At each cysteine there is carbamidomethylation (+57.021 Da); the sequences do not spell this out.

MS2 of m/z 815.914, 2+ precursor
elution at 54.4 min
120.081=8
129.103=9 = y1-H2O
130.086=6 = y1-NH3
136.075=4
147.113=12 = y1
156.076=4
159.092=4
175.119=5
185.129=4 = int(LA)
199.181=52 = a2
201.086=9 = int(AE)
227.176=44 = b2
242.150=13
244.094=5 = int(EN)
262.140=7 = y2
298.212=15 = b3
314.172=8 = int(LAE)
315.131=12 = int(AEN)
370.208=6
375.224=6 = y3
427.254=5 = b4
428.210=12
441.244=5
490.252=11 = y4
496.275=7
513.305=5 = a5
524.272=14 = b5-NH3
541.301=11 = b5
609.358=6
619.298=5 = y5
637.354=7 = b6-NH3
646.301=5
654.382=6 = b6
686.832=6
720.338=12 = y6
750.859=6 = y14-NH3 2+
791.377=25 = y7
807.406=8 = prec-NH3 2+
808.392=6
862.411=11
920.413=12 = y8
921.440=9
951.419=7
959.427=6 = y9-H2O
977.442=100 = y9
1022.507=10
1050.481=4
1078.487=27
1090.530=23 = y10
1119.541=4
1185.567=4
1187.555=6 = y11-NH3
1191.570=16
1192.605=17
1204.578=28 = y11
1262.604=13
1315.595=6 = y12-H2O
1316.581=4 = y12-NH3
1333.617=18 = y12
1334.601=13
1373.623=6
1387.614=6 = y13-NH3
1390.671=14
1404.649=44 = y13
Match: ILAENLGEATEDLDK (99%)
Modified residues: none | Chemical formula: C69H115N17O28 | Calculated mass: 1629.8097 Da | Share of listed intensity explained: 69% | Backbone bonds with an ion: 13 of 14 | Measured neutral mass: 1629.813 Da | Order not fixed by the main ion series: none

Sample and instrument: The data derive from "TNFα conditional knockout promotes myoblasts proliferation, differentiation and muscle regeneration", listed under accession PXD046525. The sample is from Mus musculus. Sample conditions: material: primary myoblasts; genotype: floxed control (Tnf flox); time: 2 days differentiation; extract: cytoplasmic protein fraction. The enzyme used for digestion was trypsin. The spectra come from Orbitrap Exploris 480, and fragmentation was by HCD.